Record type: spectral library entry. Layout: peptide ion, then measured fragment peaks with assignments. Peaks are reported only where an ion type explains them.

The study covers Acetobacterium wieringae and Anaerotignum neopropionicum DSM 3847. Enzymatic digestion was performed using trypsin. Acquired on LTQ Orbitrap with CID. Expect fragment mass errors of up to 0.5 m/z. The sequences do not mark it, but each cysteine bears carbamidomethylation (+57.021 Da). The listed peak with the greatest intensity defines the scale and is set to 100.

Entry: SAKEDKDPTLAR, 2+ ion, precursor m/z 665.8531
• 416.18:6 b4
• 513.29:6 b5-H2O
• 531.29:12 b5
• 532.34:2 b5 M+1
• 539.31:2 y5-H2O
• 557.39:100 y5
• 558.37:17 y5 M+1
• 587.02:23 y10^2+
• 622.29:2 y11^2+
• 656.74:37 precursor-H2O^2+
• 756.33:29 b7-H2O
• 774.39:27 b7
• 775.41:5 b7 M+1
• 800.47:14 y7
• 801.65:3 y7 M+1
• 915.54:10 y8
• 916.52:5 y8 M+1
• 1044.45:16 y9
• 1045.45:5 y9 M+1
Reliability: 0.99